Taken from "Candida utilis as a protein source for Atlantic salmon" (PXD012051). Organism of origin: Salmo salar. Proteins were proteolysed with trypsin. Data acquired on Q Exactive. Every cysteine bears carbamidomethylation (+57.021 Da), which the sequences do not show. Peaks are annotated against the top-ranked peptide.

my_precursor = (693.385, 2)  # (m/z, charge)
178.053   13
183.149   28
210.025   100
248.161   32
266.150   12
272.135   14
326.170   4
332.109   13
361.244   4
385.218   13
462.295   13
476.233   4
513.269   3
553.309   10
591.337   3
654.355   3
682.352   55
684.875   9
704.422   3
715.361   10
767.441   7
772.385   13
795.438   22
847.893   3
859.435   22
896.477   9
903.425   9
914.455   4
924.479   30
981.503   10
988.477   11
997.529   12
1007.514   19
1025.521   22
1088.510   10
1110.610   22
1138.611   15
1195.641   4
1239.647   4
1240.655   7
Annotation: {"248.161": "y(2) +TK", "361.244": "y(3) +L", "462.295": "y(4) +T", "591.337": "y(5) +E", "704.422": "y(6) +I", "272.135": "b(2) +RD", "385.218": "b(3) +I", "553.309": "b(5) +PA", "682.352": "b(6) +E", "795.438": "b(7) +I", "924.479": "b(8) +E", "1025.521": "b(9) +T", "513.269": "b(9)++", "1138.611": "b(10) +L", "1239.647": "b(11) +T", "1007.514": "b(9)-H2O", "654.355": "a(6)", "767.441": "a(7)", "997.529": "a(9)", "1110.610": "a(10)", "684.875": "precursor-NH3++", "326.170": "int. DIP"}
ID: RDIPAEIETLTK, 0.99
Calculated monoisotopic mass: 1384.7562 Da; Intensity explained: 53%; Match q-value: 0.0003; From protein: Type-4 ice-structuring protein LS-12 (AFP4, B5XDA4); Protein positions: 25-36; Neutral mass: 1384.755 Da; Stretches of unproven order: R1-D2, P4-A5
Further peaks fit a co-eluting peptide: VAPLSEDFKGQMGPAAEEAK, 3+, precursor 692.34. Ions: y(4) 476.233, y(7) 715.361, y(8) 772.385, y(9) 903.425, y(11) 1088.510